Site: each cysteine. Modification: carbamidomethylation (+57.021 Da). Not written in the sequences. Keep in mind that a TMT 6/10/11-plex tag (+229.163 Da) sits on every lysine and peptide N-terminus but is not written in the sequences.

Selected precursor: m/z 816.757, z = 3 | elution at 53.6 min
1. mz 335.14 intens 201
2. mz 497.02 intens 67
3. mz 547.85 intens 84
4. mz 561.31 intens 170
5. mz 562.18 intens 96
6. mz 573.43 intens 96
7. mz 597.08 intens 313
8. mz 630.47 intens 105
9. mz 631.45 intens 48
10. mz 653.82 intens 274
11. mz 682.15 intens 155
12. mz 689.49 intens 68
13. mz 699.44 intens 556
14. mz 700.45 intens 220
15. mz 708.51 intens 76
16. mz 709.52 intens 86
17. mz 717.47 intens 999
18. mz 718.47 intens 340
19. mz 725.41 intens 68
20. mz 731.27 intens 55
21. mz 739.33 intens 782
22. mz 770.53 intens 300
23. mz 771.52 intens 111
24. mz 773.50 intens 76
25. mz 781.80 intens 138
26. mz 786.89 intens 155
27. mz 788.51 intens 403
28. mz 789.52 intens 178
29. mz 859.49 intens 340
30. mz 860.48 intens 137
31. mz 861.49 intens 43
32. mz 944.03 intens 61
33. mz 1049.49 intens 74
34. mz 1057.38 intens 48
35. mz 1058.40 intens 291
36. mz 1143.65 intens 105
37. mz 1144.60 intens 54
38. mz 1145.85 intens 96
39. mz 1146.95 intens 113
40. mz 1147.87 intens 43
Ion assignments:
335.14: y2
859.49: y7
1143.65: y10
497.02: b4++
561.31: b5++
597.08: b6++
653.82: b7++
682.15: b8++
739.33: b9++
786.89: b10-H2O++ or b10-NH3++
1144.60: y10 M+1
Sequence: MKCNEALGNLPQALDCR
Match probability: 99%
Modifications: only the fixed ones
Chemical formula: C96[13C]8H176N28[15N]2O31S3
Calculated mass: 2447.2489 Da
Measured neutral mass: 2447.249 Da

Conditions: Species of origin: Pelagomonas calceolata. Protease for the digest: trypsin. Instrument = LTQ Orbitrap Velos; fragmentation = CID. The fragment scans are low resolution (about ±0.5 m/z).